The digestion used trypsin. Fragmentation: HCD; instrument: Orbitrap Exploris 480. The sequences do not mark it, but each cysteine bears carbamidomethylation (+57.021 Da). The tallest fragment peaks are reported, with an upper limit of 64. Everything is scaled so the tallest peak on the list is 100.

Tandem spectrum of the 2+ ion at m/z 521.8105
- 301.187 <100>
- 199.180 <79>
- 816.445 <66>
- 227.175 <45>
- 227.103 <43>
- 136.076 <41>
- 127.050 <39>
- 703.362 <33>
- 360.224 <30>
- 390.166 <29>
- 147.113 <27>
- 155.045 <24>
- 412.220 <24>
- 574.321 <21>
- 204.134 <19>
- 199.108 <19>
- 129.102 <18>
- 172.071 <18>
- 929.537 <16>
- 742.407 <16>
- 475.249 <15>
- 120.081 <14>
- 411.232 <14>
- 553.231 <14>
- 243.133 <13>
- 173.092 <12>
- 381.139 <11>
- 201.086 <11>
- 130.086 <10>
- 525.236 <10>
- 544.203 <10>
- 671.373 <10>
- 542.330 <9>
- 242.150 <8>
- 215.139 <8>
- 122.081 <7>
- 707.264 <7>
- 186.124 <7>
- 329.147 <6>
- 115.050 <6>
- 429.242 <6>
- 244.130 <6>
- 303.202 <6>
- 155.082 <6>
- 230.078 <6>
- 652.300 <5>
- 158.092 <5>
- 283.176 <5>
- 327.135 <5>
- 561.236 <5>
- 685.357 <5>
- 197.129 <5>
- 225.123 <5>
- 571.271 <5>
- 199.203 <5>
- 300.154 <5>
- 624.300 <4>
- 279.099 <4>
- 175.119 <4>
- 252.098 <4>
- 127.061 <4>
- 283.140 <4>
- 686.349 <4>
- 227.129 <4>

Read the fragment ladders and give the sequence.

A neutral mass of 1041.606 Da follows from the precursor at m/z 521.8105 with charge 2+.

y series, reading in from the C-terminus, initial value water plus a proton (19.018):
y1 147.113: +128.095 = K
y? 303.202: +156.089 = perhaps R, or G + V (order unknown)
y? 360.224: +57.022 = G
y? 475.249: +115.025 = D
y? 574.321: +99.072 = V
y? 703.362: +129.041 = E
y? 816.445: +113.083 = L/I
y? 929.537: +113.092 = L/I
Final y -> MH+: 113.08 = L/I

Combined: LLLEVDG[156.089 Da]K. These steps give only the mass of each gap. Each L may be isoleucine.

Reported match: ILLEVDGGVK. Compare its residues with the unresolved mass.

Gap 156.089 -> GV (156.090)
Calculated mass 1041.607 Da; observed 1041.606 Da.

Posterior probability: 0.98
Identified fragments: y1 = 147.113, y3 = 303.202, y4 = 360.224, y5 = 475.249, y6 = 574.321, y7 = 703.362, y8 = 816.445, y9 = 929.537, b2 = 227.175, y1-H2O = 129.102, y1-NH3 = 130.086, y7-H2O = 685.357, a2 = 199.180, int(DGG) = 230.078, int(VDGG) = 329.147